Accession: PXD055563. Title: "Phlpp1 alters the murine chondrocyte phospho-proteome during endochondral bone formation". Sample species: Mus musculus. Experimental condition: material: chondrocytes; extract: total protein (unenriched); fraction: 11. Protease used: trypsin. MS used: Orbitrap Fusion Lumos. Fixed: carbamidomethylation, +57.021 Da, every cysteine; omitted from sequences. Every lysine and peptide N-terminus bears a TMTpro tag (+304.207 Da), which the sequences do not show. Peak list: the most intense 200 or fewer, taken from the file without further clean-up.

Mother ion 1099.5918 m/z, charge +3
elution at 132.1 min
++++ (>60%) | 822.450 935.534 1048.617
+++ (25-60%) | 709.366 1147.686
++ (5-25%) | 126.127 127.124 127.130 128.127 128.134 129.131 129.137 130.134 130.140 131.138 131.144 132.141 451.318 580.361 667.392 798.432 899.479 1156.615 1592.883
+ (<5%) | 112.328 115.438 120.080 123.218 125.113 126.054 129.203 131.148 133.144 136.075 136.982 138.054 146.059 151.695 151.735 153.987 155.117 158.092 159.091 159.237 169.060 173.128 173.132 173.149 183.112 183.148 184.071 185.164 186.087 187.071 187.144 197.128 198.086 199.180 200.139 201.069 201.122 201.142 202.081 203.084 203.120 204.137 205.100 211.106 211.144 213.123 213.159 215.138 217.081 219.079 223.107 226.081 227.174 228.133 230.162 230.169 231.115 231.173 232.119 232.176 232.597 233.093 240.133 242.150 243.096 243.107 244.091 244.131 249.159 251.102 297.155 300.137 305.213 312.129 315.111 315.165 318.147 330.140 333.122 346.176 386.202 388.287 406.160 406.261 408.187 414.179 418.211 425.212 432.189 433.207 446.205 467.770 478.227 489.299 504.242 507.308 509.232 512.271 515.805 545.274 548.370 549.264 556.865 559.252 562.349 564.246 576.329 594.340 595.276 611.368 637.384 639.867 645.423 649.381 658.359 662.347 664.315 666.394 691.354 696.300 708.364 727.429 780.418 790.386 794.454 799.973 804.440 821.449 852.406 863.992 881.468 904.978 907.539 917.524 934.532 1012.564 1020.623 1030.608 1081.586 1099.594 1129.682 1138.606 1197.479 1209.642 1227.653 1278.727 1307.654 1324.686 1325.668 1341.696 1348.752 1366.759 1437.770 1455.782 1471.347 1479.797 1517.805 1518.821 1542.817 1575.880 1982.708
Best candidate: TTSDLLLVMSNLYSLNAGSLTMSEK
Confidence in the match: almost certain, 99%
Chemical formula: C131[13C]14H244N30[15N]4O47S2 | Calculated mass: 3295.7541 Da | Mass error: -0.1 ppm | Matched intensity: 92% | Backbone bonds with an ion: 20 of 24 | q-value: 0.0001 | Protein match: UTP--glucose-1-phosphate uridylyltransferase (Ugp2, Q91ZJ5)
Matched peaks: 126.13 [tag reporter] | 127.12 [tag reporter] | 127.13 [tag reporter] | 128.13 [tag reporter] | 128.13 [tag reporter] | 129.13 [tag reporter] | 129.14 [tag reporter] | 130.13 [tag reporter] | 130.14 [tag reporter] | 131.14 [tag reporter] | 131.14 [tag reporter] | 131.15 [tag reporter] | 132.14 [tag reporter] | 133.14 [tag reporter] | 136.08 [imm. Y] | 158.09 [internal NA-CO] | 173.13 [internal SL-CO] | 183.11 [internal SL-H2O] | 184.07 [internal SN-H2O] | 185.16 [internal LV-CO] | 186.09 [internal NA] | 187.14 [internal LT-CO] | 197.13 [internal LT-H2O] | 199.18 [internal LL-CO] | 200.14 [internal NL-CO] | 201.07 [internal MS-H2O] | 201.12 [internal SL] | 201.14 [internal NL-CO isotope] | 202.08 [internal SN] | 203.08 [internal SN isotope] | 203.12 [internal VM-CO] | 205.10 [internal TM-CO] | 213.16 [internal LV] | 215.14 [internal LT] | 217.08 [internal SE] | 219.08 [internal MS] | 223.11 [internal YS-CO] | 227.17 [internal LL] | 228.13 [internal NL] | 231.12 [internal VM] | 232.12 [internal VM isotope] | 233.09 [internal TM] | 243.11 [internal NAG] | 251.10 [internal YS] | 297.16 [internal SNL-H2O] | 300.14 [internal VMS-H2O] | 305.21 [cleaved tag] | 315.11 [internal MSN-H2O] | 315.17 [internal SNL] | 318.15 [internal VMS] | 330.14 [internal NAGS] | 333.12 [internal MSN] | 346.18 [internal LTM] | 386.20 [internal SLNA] | 406.26 [b1] | 432.19 [internal VMSN] | 433.21 [internal SLTM] | 446.21 [internal MSNL] | 451.32 [y1] | 478.23 [internal SNLY] | 489.30 [b2-H2O] | 507.31 [b2] | 562.35 [y2-H2O] | 576.33 [b3-H2O] | 580.36 [y2] | 594.34 [b3] | 649.38 [y3-H2O] | 662.35 [y10-H2O++] | 667.39 [y3] | 691.35 [b4-H2O] | 709.37 [b4] | 780.42 [y4-H2O] | 794.45 [a5] | 798.43 [y4] | 804.44 [b5-H2O] | 822.45 [b5] | 881.47 [y5-H2O] | 899.48 [y5] | 907.54 [a6] | 917.52 [b6-H2O] | 935.53 [b6] | 1012.56 [y6] | 1020.62 [a7] | 1030.61 [b7-H2O] | 1048.62 [b7] | 1081.59 [y7-H2O] | 1099.59 [prec+++] | 1129.68 [b8-H2O] | 1138.61 [y8-H2O] | 1147.69 [b8] | 1156.62 [y8] | 1209.64 [y9-H2O] | 1227.65 [y9] | 1278.73 [b9] | 1341.70 [y10] | 1479.80 [b11] | 1592.88 [b12]